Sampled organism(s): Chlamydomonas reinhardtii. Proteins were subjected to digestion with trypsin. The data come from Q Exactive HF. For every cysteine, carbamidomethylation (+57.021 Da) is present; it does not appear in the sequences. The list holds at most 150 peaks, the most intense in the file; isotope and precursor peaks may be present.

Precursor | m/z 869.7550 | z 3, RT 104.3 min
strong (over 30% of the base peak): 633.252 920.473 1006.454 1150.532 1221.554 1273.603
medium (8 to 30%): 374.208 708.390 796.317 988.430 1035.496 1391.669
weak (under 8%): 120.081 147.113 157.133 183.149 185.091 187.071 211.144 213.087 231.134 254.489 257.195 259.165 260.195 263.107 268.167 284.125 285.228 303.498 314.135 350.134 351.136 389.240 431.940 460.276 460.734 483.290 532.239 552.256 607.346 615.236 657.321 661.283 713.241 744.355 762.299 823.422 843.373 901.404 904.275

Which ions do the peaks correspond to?
120.081  immonium F
147.113  y1
183.149  a2
185.091  internal DP-CO
187.071  internal GE
211.144  b2
213.087  internal DP
260.195  y2
268.167  internal PLG
284.125  internal PGE
314.135  internal PDT
350.134  internal SFD
351.136  internal SFD 13C
374.208  b3
389.240  y3
460.276  y4
460.734  y8++
532.239  internal PDTFA
607.346  y5
633.252  internal PGESFD
657.321  b6
661.283  internal PDTFAE
708.390  y6
744.355  b7
823.422  y7
920.473  y8
988.430  b9-H2O
1006.454  b9
1035.496  y9
1150.532  y10
1221.554  y11
1273.603  b12
1391.669  y13

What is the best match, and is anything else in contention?
PLYPGESFDPLGLADDPDTFAELK
Conf.: 0.99

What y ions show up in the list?
y1, y2, y3, y4, y5, y6, y7, y8, y9, y10, y11 and y13.